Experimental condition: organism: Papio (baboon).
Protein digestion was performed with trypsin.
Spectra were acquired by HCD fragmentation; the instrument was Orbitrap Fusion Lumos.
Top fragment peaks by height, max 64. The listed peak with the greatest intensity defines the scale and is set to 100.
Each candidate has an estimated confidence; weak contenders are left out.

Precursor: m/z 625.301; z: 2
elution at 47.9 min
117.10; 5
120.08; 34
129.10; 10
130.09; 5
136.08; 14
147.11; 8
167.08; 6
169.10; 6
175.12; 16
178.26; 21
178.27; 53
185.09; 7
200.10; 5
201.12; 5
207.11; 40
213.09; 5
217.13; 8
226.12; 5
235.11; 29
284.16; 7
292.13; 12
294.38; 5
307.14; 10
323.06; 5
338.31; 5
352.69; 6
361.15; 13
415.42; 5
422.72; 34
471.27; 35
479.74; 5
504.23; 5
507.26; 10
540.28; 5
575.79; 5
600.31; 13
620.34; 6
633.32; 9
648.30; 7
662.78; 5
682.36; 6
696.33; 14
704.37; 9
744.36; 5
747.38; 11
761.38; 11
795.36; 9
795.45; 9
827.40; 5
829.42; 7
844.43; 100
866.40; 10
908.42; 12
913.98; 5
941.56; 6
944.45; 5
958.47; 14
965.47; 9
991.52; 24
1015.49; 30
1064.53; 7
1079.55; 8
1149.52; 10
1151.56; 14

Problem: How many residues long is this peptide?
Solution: Residues: 11.

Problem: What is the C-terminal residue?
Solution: R, that is, arginine.

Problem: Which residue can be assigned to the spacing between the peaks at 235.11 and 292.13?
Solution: The two peaks differ by 57.02; this matches glycine (G), residue mass 57.02.

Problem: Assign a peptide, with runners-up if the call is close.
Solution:
- SFGNPFEPQAR, 0.99

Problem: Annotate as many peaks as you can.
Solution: y1 175.12 | y4 471.27 | y5 600.31 | y6 747.38 | y7 844.43 | y7 2+ 422.72 | y8 958.47 | y8 2+ 479.74 | y9 1015.49 | b2 235.11 | b3 292.13 | y7-NH3 827.40 | a2 207.11 | internal-QA 200.10 | internal-PQ 226.12 | F immonium 120.08

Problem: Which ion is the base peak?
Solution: Peak at m/z 844.43, assigned y7: the last 7 residues (PFEPQAR), charge 1+.

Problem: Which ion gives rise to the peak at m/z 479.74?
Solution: Assignment for m/z 479.74: y8 2+, i.e. the last 8 residues (NPFEPQAR), charge 2+.

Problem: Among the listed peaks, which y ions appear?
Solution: y1, y4, y5, y6, y7, y8 and y9.